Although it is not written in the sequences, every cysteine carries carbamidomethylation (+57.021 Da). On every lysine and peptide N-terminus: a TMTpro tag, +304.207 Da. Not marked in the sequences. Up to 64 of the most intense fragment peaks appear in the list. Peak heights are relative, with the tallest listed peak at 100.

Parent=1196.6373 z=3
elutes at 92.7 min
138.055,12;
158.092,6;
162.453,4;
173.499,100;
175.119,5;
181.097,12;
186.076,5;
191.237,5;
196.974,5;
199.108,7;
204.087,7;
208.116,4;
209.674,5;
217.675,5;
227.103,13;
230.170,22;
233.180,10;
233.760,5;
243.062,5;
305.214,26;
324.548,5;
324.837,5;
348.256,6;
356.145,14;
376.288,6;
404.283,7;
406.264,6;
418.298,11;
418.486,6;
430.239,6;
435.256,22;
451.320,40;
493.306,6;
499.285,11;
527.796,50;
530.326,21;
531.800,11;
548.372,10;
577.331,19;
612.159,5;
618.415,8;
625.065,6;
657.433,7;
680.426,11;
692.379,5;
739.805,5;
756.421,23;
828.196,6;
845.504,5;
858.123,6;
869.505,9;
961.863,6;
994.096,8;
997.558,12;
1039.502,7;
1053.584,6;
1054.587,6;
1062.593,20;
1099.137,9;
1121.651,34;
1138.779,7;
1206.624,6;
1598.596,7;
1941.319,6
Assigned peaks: 451.320 is y1 +K | 680.426 is y3 +TQ | 530.326 is b3 +GPA | 756.421 is b5 +PE | 869.505 is b6 +L | 997.558 is b7 +Q | 1054.587 is b8 +G | 1062.593 is y7-CH4SO | 305.214 is tag ion
Possible peptides:
#1 GPAPELQGVEVALAPEELELDPMAM(+15.99)TQK | 0.50
#2 GPAPELQGVEVALAPEELELDPM(+15.99)AMTQK | 0.35
Observed mass: 3586.890 Da

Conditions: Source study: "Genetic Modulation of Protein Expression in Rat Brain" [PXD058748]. Biological source: Rattus norvegicus. Experimental condition: material: whole brain. Cleaved with trypsin. MS/MS on Orbitrap Fusion, fragmentation by HCD.